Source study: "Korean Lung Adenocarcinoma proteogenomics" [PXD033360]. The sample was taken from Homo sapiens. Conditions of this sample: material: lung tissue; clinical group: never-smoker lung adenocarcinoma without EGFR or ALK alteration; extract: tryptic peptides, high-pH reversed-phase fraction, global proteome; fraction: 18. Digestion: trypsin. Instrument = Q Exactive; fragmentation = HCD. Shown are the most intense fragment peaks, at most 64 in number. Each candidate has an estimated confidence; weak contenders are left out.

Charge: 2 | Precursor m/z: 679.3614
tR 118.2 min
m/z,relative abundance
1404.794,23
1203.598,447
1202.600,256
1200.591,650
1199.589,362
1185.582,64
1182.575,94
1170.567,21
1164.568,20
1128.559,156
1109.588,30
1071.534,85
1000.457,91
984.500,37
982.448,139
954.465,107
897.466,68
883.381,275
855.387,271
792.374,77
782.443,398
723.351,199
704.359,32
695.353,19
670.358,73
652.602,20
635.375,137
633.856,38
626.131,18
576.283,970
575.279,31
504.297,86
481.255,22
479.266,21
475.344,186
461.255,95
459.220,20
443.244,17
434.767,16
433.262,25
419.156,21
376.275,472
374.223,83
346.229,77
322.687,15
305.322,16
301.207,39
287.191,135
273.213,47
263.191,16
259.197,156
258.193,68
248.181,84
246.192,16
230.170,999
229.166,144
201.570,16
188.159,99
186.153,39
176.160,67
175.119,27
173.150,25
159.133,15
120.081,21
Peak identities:
imm(F): 120.081
intact tag: 230.170
a1+: 259.197
b1+: 287.191
a2+: 346.229
b2+: 374.223
y1+: 376.275
a3+: 433.262
b3-H2O+: 443.244
b3+: 461.255
y2+: 475.344
b4+: 576.283
y3+: 635.375
parent-H2O++: 670.358
a5+: 695.353
b5+: 723.351
y4+: 782.443
a6+: 855.387
b6+: 883.381
y5+: 897.466
b7+: 982.448
y6+: 984.500
y7+: 1071.534
Call: [TMT6plex]-GSSDFC[Carbamidomethyl]VK[TMT6plex]
Est. probability: 99%
Modifications: a TMT 6/10/11-plex tag on the N-terminus, carbamidomethylation on C6 and a TMT 6/10/11-plex tag on K8
Mass error: -2.3 ppm
Share of listed intensity explained: 59%
Species: Homo sapiens